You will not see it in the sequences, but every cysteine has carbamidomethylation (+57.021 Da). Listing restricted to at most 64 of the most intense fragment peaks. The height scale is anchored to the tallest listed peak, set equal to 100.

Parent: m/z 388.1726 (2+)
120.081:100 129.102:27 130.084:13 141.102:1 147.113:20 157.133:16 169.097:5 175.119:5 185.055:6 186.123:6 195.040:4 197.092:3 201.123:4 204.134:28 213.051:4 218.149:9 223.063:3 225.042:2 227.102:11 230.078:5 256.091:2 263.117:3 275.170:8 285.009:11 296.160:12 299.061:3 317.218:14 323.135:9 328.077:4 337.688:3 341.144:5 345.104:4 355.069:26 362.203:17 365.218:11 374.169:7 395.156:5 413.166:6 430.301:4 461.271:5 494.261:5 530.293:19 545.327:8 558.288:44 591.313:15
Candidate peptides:
* FS[Phospho]VSGAK, high
Mods: phosphorylation on S2
Precursor error: -0.9 ppm
Explained intensity: 42%
Bonds covered: 5 of 6
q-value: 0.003
Protein's organism: Homo sapiens
Precursor neutral mass: 774.331 Da
Residues the ladder does not order: F1-S2
Annotated peaks: imm. F at 120.081; y1-H2O at 129.102; y1-NH3 at 130.084; y1 at 147.113; y2-NH3 at 201.123; y2 at 218.149; y3 at 275.170; y4 at 362.203; y5 at 461.271; y6-H3PO4 at 530.293

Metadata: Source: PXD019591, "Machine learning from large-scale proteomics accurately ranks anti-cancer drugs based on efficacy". Organism(s): Homo sapiens. Sample details: material: cancer cell line. Enzyme used for proteolysis: trypsin. Analysis was carried out on Q Exactive Plus.